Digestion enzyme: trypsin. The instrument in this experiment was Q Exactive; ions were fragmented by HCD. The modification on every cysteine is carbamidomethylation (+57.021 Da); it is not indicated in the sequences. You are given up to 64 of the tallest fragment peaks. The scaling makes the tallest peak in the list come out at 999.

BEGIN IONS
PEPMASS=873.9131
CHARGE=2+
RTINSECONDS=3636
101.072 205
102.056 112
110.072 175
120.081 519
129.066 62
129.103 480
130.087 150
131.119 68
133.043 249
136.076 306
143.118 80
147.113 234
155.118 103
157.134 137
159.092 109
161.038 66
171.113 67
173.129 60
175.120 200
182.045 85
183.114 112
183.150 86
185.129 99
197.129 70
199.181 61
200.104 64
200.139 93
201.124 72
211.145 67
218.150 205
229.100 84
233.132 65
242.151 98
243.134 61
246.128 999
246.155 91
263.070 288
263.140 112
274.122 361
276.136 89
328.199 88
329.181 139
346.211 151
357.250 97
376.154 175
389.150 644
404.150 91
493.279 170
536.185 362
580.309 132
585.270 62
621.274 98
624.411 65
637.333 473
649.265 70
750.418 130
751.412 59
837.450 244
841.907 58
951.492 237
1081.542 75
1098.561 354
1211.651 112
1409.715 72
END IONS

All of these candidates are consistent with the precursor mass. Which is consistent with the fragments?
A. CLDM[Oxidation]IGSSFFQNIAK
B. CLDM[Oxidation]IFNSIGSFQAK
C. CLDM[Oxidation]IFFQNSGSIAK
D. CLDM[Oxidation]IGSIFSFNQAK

Pick B, CLDM[Oxidation]IFNSIGSFQAK.

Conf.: firm, 99%
Peak identities:
101.072 imm. Q
120.081 imm. F
129.103 y1-H2O
130.087 y1-NH3
133.043 a1
143.118 int IG-CO
147.113 y1
171.113 int IG
200.104 int QA
200.139 y2-H2O
201.124 y2-NH3
218.150 y2
246.128 a2
263.070 int DM[Oxidation]
274.122 b2
276.136 int FQ
328.199 y3-H2O
329.181 y3-NH3
346.211 y3
376.154 int LDM[Oxidation]
389.150 b3
493.279 y4
536.185 b4
580.309 y5
585.270 b5-CH4SO
621.274 a5
637.333 y6
649.265 b5
750.418 y7
837.450 y8
951.492 y9
1081.542 y10-NH3
1098.561 y10
1211.651 y11
1409.715 y13-CH4SO